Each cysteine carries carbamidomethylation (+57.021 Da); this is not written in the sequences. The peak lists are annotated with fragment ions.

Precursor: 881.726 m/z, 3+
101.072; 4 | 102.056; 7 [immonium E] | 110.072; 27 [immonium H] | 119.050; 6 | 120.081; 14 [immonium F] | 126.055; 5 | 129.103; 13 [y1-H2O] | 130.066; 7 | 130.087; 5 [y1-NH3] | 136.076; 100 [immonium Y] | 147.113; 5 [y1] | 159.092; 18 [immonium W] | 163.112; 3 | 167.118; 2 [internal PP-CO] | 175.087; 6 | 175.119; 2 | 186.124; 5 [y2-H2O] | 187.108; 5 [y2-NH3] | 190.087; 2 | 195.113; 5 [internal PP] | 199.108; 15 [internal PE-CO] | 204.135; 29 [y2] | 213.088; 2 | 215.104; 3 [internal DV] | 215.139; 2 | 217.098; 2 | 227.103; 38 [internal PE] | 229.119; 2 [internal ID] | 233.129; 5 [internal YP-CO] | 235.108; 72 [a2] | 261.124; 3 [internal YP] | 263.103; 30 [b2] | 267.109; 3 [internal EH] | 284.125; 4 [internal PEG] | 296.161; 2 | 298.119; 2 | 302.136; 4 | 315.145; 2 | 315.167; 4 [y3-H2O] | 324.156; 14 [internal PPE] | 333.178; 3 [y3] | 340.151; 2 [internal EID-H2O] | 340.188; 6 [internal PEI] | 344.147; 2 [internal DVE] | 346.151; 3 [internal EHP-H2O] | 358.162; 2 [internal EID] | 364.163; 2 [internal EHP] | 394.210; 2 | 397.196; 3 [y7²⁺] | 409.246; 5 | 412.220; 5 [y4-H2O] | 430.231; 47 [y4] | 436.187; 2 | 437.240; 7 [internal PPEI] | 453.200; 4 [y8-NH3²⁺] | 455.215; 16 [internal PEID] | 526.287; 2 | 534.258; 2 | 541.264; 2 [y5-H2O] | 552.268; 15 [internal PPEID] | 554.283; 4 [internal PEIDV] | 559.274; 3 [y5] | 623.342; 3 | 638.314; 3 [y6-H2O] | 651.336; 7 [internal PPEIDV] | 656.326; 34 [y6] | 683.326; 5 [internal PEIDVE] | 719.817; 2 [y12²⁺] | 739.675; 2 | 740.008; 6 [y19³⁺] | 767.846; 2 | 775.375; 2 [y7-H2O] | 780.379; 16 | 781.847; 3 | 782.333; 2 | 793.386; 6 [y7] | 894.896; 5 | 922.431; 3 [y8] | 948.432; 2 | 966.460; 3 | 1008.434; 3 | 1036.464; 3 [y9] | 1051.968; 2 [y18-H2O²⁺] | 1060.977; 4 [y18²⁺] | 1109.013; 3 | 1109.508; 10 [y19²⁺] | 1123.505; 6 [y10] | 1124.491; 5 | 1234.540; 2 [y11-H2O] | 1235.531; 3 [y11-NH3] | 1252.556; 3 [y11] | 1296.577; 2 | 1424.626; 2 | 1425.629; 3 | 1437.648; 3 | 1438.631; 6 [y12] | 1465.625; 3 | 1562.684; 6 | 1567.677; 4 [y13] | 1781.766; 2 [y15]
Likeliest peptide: DFYPPEIDVEWQ[+0.9840]SNEHPEPEGK
Match confidence: moderate, 70%
Could also be: DFYPPEIDVEWQSN[+0.9840]EHPEPEGK [very low, 30%]
Same sequence; the site is what is uncertain.
Taxon: Equus caballus

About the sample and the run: The biological source of the sample is Equus caballus. Recorded for this sample: material: synovial fluid; extract: native (no depletion). Peptides were produced with trypsin as the protease. The spectra were recorded on Q Exactive.